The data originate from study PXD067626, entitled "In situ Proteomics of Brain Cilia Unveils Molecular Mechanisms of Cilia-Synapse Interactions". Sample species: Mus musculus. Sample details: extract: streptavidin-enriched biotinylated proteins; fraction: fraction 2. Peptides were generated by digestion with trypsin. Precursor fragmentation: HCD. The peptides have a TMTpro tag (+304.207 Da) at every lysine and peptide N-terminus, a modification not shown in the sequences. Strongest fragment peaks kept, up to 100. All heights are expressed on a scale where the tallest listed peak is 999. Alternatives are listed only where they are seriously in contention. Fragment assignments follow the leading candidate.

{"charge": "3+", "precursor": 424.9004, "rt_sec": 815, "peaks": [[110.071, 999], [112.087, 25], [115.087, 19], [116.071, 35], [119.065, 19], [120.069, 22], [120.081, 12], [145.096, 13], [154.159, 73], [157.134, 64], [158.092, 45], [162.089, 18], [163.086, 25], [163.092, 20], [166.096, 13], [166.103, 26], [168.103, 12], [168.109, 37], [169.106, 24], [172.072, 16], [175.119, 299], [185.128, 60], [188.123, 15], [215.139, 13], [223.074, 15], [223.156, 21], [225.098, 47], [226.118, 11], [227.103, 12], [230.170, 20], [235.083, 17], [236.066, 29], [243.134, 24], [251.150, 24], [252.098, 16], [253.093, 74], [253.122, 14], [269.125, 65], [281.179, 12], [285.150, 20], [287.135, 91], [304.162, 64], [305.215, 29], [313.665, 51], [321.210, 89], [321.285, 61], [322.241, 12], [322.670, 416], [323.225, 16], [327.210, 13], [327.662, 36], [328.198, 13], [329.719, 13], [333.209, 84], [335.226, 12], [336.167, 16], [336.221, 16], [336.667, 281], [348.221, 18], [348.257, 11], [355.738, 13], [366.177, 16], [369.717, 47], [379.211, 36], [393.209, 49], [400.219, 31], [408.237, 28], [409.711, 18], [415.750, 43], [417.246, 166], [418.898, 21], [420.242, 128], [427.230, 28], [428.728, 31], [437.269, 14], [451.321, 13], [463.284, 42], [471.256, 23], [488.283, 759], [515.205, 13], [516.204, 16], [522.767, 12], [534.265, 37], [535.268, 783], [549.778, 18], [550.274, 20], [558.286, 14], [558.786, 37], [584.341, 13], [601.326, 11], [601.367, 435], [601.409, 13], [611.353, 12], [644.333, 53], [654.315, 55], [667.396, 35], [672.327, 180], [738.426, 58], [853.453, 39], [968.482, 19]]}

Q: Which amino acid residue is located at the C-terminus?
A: The residue is arginine (R).

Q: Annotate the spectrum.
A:
175.119  y1
304.162  y2
417.246  y3
488.283  y4
601.367  y5
738.426  y6
369.717  y6 2+
853.453  y7
427.230  y7 2+
420.242  b1
535.268  b2
672.327  b3
336.667  b3 2+
393.209  b4 2+
428.728  b5 2+
158.092  y1-NH3
287.135  y2-NH3
400.219  y3-NH3
471.256  y4-NH3
584.341  y5-NH3
654.315  b3-H2O
327.662  b3-H2O 2+
644.333  a3
418.898  prec-H2O 3+
157.134  int LA-CO
185.128  int LA
215.139  int IE-CO
223.156  int HL-CO
225.098  int N[+0.9840]H-CO
243.134  int IE
251.150  int HL
253.093  int N[+0.9840]H
366.177  int N[+0.9840]HL
110.071  immonium H
112.087  immonium R-NH3
305.215  cleaved tag

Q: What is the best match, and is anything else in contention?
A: DN[+0.9840]HLAIER
Estimated confidence: near certain